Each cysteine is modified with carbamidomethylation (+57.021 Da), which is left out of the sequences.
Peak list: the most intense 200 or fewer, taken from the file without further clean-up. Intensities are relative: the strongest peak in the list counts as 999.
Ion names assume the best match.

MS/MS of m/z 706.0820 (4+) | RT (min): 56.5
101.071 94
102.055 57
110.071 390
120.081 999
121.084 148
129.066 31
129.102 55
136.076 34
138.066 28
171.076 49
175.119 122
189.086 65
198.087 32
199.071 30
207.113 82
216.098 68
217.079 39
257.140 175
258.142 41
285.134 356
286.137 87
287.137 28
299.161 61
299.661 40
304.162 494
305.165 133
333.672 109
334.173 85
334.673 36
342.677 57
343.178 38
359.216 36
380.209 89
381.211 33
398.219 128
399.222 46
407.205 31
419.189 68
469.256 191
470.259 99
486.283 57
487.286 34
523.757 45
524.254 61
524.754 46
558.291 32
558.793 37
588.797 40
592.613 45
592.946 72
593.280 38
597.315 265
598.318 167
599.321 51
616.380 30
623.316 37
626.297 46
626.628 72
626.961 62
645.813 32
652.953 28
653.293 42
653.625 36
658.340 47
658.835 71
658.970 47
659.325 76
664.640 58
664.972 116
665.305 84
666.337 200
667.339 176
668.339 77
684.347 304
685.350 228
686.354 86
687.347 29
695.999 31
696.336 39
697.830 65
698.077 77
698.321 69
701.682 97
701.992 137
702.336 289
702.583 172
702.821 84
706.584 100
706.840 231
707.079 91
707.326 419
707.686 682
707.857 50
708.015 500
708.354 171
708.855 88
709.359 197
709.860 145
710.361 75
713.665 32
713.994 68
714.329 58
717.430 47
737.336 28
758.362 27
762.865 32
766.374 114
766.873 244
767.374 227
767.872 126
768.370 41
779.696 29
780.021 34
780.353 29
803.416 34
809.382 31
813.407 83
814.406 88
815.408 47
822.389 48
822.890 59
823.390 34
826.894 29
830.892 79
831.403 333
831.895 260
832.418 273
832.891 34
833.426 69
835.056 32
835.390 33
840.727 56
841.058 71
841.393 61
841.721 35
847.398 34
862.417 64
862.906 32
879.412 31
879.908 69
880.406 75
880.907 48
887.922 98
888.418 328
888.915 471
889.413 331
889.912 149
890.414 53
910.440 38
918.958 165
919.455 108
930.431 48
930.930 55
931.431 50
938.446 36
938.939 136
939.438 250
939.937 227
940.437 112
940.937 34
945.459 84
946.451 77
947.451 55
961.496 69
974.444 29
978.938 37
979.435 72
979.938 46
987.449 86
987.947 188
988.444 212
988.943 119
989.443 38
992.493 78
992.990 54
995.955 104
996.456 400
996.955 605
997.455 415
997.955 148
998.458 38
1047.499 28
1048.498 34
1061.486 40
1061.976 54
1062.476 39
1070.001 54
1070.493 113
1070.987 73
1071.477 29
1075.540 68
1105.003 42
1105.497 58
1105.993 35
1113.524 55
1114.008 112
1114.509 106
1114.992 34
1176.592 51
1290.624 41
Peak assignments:
175.119 → y1
304.162 → y2
419.189 → y3
558.291 → y9++
658.340 → y11++
766.374 → y13++
830.892 → y14++
938.939 → y16++
995.955 → y17++
285.134 → b2
398.219 → b3
469.256 → b4
597.315 → b5
299.161 → b5++
684.347 → b6
342.677 → b6++
945.459 → b8
523.757 → b9++
287.137 → y2-NH3
380.209 → b3-H2O
666.337 → b6-H2O
333.672 → b6-H2O++
813.407 → b7-H2O
407.205 → b7-H2O++
257.140 → a2
198.087 → int QS-H2O
216.098 → int QS
101.071 → immonium Q
102.055 → immonium E
110.071 → immonium H
120.081 → immonium F
121.084 → immonium F iso1
258.142 → a2 iso1
286.137 → b2 iso1
299.661 → b5++ iso1
305.165 → y2 iso1
334.173 → b6-H2O++ iso1
334.673 → b6-H2O++ iso2
343.178 → b6++ iso1
381.211 → b3-H2O iso1
399.222 → b3 iso1
470.259 → b4 iso1
558.793 → y9++ iso1
598.318 → b5 iso1
599.321 → b5 iso2
667.339 → b6-H2O iso1
668.339 → b6-H2O iso2
685.350 → b6 iso1
686.354 → b6 iso2
939.438 → y16++ iso1
939.937 → y16++ iso2
940.437 → y16++ iso3
Leading candidate: HFLAQSFNTN[Deamidated]EDTAEKLRSPDDER (85%)
Modified residues: deamidation on N10
Chemical formula: C119H181N35O45
Monoisotopic mass: 2820.2951 Da
Error: +1.4 ppm
Neutral mass: 2820.299 Da

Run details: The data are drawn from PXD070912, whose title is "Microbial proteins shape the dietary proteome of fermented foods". Experimental condition: material: tempeh; extract: SDS lysate, S-Trap tryptic peptides. The protein sample was treated with trypsin for digestion. Fragmentation by HCD; spectra measured on Orbitrap Exploris 480.